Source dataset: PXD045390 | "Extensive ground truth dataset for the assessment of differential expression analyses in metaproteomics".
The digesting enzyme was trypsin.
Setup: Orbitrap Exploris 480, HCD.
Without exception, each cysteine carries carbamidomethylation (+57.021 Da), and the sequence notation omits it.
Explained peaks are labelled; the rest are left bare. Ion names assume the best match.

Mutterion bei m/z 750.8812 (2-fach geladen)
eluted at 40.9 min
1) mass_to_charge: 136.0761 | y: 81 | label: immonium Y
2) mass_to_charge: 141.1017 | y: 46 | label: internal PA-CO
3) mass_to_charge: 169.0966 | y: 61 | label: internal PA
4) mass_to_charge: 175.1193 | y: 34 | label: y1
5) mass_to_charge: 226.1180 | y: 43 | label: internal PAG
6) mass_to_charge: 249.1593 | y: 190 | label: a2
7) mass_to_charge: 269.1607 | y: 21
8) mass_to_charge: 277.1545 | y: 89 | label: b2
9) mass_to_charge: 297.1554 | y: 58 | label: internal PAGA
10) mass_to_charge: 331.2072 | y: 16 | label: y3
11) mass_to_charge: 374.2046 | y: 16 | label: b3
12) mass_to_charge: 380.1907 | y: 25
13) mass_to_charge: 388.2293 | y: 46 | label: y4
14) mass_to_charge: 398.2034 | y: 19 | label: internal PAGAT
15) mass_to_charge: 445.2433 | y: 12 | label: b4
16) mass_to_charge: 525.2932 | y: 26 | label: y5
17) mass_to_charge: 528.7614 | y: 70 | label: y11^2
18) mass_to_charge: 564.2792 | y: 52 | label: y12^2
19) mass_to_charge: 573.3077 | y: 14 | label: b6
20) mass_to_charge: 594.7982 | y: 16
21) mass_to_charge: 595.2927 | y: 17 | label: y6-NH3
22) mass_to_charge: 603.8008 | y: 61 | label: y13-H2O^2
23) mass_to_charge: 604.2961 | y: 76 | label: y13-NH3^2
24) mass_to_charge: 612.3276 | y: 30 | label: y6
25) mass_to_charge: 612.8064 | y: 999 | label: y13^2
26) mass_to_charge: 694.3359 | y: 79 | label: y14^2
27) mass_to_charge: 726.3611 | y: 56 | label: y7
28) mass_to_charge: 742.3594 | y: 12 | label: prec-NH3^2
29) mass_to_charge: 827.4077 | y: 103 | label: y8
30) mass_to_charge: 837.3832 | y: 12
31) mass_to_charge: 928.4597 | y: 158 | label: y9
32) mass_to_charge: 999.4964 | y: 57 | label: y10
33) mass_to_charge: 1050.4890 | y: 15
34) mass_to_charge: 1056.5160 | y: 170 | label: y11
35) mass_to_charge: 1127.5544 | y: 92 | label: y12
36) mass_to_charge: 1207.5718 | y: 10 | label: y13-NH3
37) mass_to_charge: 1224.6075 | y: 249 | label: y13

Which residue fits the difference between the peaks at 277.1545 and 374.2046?
Gap of 97.0501 observed, consistent with residue mass 97.0528 for proline (P).

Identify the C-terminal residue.
The residue is arginine (R).

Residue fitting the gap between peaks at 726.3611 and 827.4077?
The gap amounts to 101.0466; the matching residue is threonine (T) at residue mass 101.0477.

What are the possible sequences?
LYPAGATTNSHGGVR [0.99]

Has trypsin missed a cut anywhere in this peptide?
Missed sites: 0.

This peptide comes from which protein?
Dihydroorotase (pyrC, Q1MM16, Rhizobium johnstonii), residues 100 to 114 (other genes whose proteins hold it: 1).